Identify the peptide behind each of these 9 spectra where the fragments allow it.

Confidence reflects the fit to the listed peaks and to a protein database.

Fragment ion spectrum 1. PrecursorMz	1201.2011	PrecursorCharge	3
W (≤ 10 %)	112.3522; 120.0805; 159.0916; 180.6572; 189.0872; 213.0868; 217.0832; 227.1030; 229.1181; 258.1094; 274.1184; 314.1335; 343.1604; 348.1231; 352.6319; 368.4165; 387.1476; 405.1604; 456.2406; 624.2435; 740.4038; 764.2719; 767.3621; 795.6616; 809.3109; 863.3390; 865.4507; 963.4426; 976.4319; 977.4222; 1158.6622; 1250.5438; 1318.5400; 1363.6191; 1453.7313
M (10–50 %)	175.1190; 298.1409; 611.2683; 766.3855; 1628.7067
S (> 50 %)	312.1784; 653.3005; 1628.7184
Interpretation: TSSEMSWVDLNIPDTPEAPPC[+57.0215]YMDVIPEDHR
Confidence in the match: strong, 90%
Elemental formula: C155H233N39O54S3 | Explained intensity: 83% | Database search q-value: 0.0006
Annotation: y13 (1628.7184) | y2 (312.1784) | y5 (653.3005) | y1 (175.1190) | internal-PDTPEA (611.2683) | y6 (766.3855) | internal-PEA (298.1409) | b12 (1363.6191) | internal-PPC[+57.0215]YMD (764.2719) | internal-PD (213.0868) | internal-PE (227.1030) | internal-PDT (314.1335) | y7 (865.4507) | b4-H2O (387.1476) | internal-DL (229.1181) | internal-DLN (343.1604) | immonium W (159.0916) | internal-SEM (348.1231) | b4 (405.1604) | b11 (1250.5438) | internal-SW (274.1184) | b2 (189.0872) | b7 (809.3109) | b3-H2O (258.1094) | internal-SE (217.0832)

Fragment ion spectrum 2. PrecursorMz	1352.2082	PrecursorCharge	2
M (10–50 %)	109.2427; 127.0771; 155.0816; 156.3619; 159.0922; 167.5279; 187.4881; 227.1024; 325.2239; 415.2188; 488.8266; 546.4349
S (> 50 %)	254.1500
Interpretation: GPVVPAFALWDGELLTHSGLEVPEGL
Confidence in the match: weak, 60%
Annotation: b3 (254.1500) | y4 (415.2188) | immonium W (159.0922) | b2 (155.0816) | internal-PE (227.1024)

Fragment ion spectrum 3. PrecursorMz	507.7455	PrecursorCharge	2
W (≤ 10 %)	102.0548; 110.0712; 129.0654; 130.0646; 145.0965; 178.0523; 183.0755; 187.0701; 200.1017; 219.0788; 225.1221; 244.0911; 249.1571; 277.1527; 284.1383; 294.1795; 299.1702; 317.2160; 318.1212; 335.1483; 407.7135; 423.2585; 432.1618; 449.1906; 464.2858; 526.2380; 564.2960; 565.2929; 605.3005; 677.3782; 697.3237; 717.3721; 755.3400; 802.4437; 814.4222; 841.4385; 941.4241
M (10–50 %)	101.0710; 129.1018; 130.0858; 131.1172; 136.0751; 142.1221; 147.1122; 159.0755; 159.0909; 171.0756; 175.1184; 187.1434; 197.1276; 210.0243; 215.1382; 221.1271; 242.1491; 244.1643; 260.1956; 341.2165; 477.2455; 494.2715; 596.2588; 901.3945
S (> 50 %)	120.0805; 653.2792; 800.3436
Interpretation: ITFGFNC[+57.0215]R
Confidence in the match: very strong, 99%
Elemental formula: C45H67N13O12S | Explained intensity: 41% | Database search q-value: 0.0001
Annotation: immonium F (120.0805) | y6 (800.3436) | y5 (653.2792) | y7 (901.3945) | a2 (187.1434) | y1 (175.1184) | y4 (596.2588) | b2 (215.1382) | b2-H2O (197.1276) | y3-NH3 (432.1618) | y3 (449.1906) | y2-NH3 (318.1212) | y2 (335.1483)

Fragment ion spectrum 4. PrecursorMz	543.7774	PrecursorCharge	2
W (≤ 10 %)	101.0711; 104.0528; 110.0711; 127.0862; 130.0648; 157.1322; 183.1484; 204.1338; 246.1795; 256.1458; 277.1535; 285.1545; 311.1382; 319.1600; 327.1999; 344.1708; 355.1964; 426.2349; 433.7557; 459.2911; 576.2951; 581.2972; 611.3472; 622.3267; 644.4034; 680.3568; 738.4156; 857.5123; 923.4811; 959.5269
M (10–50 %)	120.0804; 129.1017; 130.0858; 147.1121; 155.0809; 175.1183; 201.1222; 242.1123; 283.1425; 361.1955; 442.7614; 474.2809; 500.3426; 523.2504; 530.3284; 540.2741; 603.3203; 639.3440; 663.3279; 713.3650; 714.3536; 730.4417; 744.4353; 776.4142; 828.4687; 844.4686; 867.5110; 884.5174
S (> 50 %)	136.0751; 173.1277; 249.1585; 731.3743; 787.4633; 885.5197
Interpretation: YFLSGSLDGK
Confidence in the match: very strong, 99%
Elemental formula: C50H75N11O16 | Explained intensity: 25% | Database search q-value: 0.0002
Annotation: immonium Y (136.0751) | y1-H2O (129.1017) | a2 (283.1425) | immonium F (120.0804) | y1 (147.1121) | y8 (776.4142) | y1-NH3 (130.0858) | y7 (663.3279) | b2 (311.1382) | y2 (204.1338) | y3 (319.1600) | y6 (576.2951) | y9 (923.4811)

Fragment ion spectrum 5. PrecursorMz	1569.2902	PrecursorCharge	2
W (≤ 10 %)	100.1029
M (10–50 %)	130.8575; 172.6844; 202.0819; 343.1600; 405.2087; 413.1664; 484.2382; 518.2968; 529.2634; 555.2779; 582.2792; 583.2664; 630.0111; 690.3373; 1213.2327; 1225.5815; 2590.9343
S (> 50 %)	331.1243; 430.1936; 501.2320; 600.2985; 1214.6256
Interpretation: SNEVVAVPTNGTVNNVAQEPVNTLGDISGNK
Confidence in the match: strong, 90%
Elemental formula: C131H217N39O50 | Explained intensity: 71% | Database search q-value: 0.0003
Annotation: y12 (1214.6256) | b6 (600.2985) | b4 (430.1936) | b3 (331.1243) | b6-NH3 (583.2664) | b5 (529.2634) | y7 (690.3373) | y4 (405.2087) | b2 (202.0819) | b4-NH3 (413.1664) | y5 (518.2968) | b6-H2O (582.2792) | internal-NEV (343.1600)

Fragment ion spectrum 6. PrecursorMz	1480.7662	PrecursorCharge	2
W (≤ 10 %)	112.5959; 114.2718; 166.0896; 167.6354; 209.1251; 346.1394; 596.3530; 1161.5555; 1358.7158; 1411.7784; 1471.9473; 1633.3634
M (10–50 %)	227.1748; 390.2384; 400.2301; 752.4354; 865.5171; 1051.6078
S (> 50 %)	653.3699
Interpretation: IIYVGSAESEEFDQILDSVLVGPVPAGR
Confidence in the match: strong, 90%
Elemental formula: C133H210N32O44 | Explained intensity: 74% | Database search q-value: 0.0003
Annotation: y7 (653.3699) | y4 (400.2301) | y8 (752.4354) | y9 (865.5171) | b2 (227.1748) | y11 (1051.6078) | b3 (390.2384) | y6 (596.3530)

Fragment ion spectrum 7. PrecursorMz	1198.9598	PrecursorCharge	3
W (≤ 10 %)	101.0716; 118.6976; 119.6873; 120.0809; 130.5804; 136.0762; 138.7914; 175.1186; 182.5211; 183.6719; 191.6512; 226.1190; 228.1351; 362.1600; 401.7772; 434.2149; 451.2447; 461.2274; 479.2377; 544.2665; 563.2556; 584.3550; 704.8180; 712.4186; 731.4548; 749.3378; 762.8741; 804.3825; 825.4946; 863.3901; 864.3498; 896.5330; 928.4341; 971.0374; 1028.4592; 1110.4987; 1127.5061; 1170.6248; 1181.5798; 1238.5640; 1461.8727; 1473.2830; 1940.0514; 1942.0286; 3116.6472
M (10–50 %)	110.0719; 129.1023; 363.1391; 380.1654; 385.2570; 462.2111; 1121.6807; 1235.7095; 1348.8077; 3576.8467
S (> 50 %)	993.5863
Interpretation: QNHVTADDFVQTSVIGSNGYILNKPALQAQPLR
Confidence in the match: very strong, 99%
Elemental formula: C158H252N46O50 | Explained intensity: 77% | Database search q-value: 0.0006
Annotation: y9 (993.5863) | y12 (1348.8077) | b3 (380.1654) | b3-NH3 (363.1391) | y11 (1235.7095) | y10 (1121.6807) | b4-NH3 (462.2111) | immonium H (110.0719) | y3 (385.2570) | b10-NH3 (1110.4987) | b3-H2O (362.1600) | b10 (1127.5061) | y7 (825.4946) | y13 (1461.8727) | y6 (712.4186) | immonium F (120.0809) | b4-H2O (461.2274) | b4 (479.2377) | immonium Y (136.0762) | y29 (3116.6472) | a4 (451.2447) | y1 (175.1186) | y8 (896.5330) | b5-NH3 (563.2556) | y18 (1940.0514) | internal-QP (226.1190) | b8-NH3 (864.3498) | b9 (1028.4592) | b11-NH3 (1238.5640) | internal-VQ (228.1351) | y5 (584.3550) | a1 (101.0716) | y13^2 (731.4548)

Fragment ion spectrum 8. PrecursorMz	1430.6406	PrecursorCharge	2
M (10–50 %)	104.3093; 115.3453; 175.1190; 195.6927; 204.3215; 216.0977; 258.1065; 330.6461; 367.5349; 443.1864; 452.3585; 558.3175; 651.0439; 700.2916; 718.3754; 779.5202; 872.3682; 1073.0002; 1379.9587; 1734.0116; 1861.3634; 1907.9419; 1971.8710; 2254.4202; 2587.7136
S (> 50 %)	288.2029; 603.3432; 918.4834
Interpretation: SSAGSAEQTAPGDSTGYM[+15.9949]EVSLDSLDLR
Confidence in the match: weak, 60%
Annotation: y2 (288.2029) | y5 (603.3432) | y8 (918.4834) | y1 (175.1190) | y6 (718.3754) | b10-H2O (872.3682) | internal-EQ (258.1065) | b8-H2O (700.2916) | b6-H2O (443.1864) | internal-SAG (216.0977)

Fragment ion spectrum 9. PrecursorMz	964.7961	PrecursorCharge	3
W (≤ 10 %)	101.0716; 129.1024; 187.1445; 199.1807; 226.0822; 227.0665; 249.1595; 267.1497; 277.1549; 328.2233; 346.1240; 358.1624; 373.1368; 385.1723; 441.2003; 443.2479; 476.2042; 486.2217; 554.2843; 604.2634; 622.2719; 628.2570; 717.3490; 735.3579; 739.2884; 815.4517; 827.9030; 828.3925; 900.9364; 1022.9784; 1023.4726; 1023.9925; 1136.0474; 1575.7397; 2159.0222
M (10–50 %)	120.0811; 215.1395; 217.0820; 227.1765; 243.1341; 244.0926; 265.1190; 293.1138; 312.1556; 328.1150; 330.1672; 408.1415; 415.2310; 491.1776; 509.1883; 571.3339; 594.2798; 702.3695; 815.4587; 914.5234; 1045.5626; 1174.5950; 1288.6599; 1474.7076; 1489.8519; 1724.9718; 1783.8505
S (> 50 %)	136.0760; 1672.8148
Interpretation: YEDTLLLEDQPTGENEMVIMRPGNK
Confidence in the match: very strong, 99%
Elemental formula: C123H198N32O44S2 | Explained intensity: 87% | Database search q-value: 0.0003
Annotation: y15 (1672.8148) | immonium Y (136.0760) | y7 (815.4587) | a2 (265.1190) | y16-NH3 (1783.8505) | b2 (293.1138) | b3 (408.1415) | y9 (1045.5626) | y8 (914.5234) | y6 (702.3695) | y4 (415.2310) | y5 (571.3339) | b4-H2O (491.1776) | y11 (1288.6599) | internal-DTL-H2O (312.1556) | internal-TL (215.1395) | internal-DTL (330.1672) | internal-LL (227.1765) | internal-DT (217.0820) | y13 (1474.7076) | internal-EDT-H2O (328.1150) | internal-DQ (244.0926) | y10 (1174.5950) | b4 (509.1883) | internal-LE (243.1341) | a5 (594.2798) | internal-LL-CO (199.1807) | b5 (622.2719) | internal-TLL (328.2233) | immonium Q (101.0716) | b5-H2O (604.2634) | y15-H2O^2 (827.9030) | internal-DTLL (443.2479) | b6 (735.3579) | y15-NH3^2 (828.3925) | internal-PTGENE (628.2570) | internal-TL-CO (187.1445) | internal-LED (358.1624) | internal-EDQ (373.1368) | y18^2 M+1 (1023.4726) | y20^2 (1136.0474) | internal-PTGE (385.1723) | y16^2 (900.9364) | b6-H2O (717.3490) | internal-EDT (346.1240) | y14 (1575.7397) | y1-H2O (129.1024) | internal-LEDQ (486.2217) | y18^2 (1022.9784)

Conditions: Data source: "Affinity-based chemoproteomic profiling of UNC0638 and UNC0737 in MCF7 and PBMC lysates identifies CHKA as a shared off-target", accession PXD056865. The origin of the sample is Homo sapiens. Enzyme used for proteolysis: trypsin. The instrument in this experiment was Q Exactive. These are deconvoluted peaks, so an ion of higher charge, the precursor included, can appear at its 1+ m/z.